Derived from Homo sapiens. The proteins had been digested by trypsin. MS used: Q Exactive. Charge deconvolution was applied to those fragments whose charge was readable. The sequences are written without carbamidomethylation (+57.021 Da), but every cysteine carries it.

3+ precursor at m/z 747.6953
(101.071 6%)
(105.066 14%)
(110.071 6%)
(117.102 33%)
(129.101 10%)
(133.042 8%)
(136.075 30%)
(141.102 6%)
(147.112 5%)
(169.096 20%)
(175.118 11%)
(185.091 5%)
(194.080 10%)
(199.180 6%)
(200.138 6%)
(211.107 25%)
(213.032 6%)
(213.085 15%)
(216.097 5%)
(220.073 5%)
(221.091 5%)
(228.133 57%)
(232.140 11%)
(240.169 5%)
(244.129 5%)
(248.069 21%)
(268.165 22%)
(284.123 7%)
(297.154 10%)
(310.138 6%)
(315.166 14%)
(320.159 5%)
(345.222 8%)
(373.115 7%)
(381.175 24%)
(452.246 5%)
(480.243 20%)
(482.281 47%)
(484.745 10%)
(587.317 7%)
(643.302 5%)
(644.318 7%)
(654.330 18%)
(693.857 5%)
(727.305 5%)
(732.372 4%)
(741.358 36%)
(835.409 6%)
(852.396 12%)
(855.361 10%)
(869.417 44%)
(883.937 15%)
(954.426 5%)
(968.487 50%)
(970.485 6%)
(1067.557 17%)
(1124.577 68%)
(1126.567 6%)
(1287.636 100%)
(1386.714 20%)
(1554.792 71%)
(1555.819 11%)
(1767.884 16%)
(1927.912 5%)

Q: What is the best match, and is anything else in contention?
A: VQSCPDPAVYGVVQSGDHIGR (99%)

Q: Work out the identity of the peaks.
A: 1287.636 y12 | 1554.792 y15 | 1124.577 y11 | 228.133 b2 | 968.487 y9 | 482.281 y4 | 869.417 y8 | 741.358 y7 | 136.075 Y immonium | 211.107 b2-NH3 | 381.175 PDPA internal | 268.165 PAV internal | 248.069 SC internal | 480.243 PDPAV internal | 169.096 PA internal | 1386.714 y13 | 654.330 y6 | 1067.557 y10 | 213.085 PD internal | 883.937 y17²⁺ | 315.166 b3 | 852.396 y8-NH3 | 175.118 y1 | 232.140 y2 | 297.154 b3-H2O | 855.361 b8 | 484.745 y9²⁺ | 345.222 y3 | 133.042 C(cam) immonium | 587.317 PAVYGV internal | 644.318 y12²⁺ | 373.115 CPD internal | 284.123 DPA internal | 101.071 Q immonium | 141.102 PA-CO internal | 110.071 H immonium | 200.138 a2 | 310.138 PDP internal | 835.409 y16²⁺ | 185.091 PD-CO internal | 693.857 y13²⁺ | 643.302 PDPAVY internal | 320.159 VYG internal | 216.097 QS internal | 221.091 YG internal | 954.426 b9 | 220.073 SC-CO internal

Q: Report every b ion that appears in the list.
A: b2, b3, b8 and b9.

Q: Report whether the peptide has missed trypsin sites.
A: None present.

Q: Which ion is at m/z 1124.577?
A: The ion observed at m/z 1124.577 is y11. It represents the last 11 residues (GVVQSGDHIGR), charge 1+.

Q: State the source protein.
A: (E3-independent) E2 ubiquitin-conjugating enzyme (UBE2O, Q9C0C9), residues 595 to 615.